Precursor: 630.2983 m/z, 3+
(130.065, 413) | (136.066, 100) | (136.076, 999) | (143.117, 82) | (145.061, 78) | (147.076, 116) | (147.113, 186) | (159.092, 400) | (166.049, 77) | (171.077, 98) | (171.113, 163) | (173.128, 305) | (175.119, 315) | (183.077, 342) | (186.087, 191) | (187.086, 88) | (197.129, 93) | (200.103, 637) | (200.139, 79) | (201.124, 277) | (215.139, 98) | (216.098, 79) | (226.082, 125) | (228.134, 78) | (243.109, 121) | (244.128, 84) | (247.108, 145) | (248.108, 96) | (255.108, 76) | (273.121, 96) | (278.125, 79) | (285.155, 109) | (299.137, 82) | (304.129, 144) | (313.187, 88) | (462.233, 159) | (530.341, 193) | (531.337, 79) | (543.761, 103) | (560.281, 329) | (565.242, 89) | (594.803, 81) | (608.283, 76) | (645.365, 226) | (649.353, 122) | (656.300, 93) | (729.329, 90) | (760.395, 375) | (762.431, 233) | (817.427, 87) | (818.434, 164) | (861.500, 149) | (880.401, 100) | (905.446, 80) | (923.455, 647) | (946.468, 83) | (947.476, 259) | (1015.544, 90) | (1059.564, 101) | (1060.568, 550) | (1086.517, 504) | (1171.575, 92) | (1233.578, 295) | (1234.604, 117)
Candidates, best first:
* LGNENQFYYDDNLKR	confident, 99%
Elemental formula: C83H121N23O28
Theoretical neutral mass: 1887.8751 Da
Explained intensity: 37%
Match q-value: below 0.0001
Precursor neutral mass: 1887.873 Da
Stretches of unproven order: L1-G2, E4-Q6, N12-K14
Fragment matches:
  136.08 Imm-Y
  923.46 y7
  1086.52 y8
  760.40 y6
  175.12 y1
  1233.58 y9
  645.37 y5
  530.34 y4
  171.11 b2
  462.23 y7(2+)
  285.16 b3
  543.76 y8(2+)
  656.30 b6
  143.12 a2
  905.45 y7-H2O
  200.14 y3-NH3(2+)
  608.28 y9-H2O(2+)

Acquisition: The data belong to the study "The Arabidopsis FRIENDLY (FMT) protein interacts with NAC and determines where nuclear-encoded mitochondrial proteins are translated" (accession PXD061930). Sample species: Arabidopsis thaliana. Digestion of the proteins employed trypsin. The experiment used Q Exactive Plus as its mass spectrometer.